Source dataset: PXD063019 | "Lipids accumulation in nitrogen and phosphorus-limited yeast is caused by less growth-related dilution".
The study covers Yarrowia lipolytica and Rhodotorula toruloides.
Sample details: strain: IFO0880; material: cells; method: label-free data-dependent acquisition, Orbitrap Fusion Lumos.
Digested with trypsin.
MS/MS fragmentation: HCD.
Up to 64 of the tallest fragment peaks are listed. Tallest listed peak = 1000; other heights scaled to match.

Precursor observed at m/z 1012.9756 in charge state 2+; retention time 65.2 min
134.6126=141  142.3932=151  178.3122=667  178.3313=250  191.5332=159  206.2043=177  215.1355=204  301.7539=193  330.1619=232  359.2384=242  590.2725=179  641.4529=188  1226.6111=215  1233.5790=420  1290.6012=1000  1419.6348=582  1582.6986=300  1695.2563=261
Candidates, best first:
1. VETLYEGPM(+15.99)DDESAIAIR [good, 90%]
PTMs: oxidation on M9 | Molecular formula: C86H137N21O33S | Monoisotopic mass: 2023.9408 Da | Precursor mass error: -2.1 ppm | Explained intensity: 50% | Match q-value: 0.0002
Peaks accounted for: [(359.2384, "y3"), (1233.5790, "y11"), (1290.6012, "y12"), (1419.6348, "y13"), (1582.6986, "y14"), (330.1619, "b3")]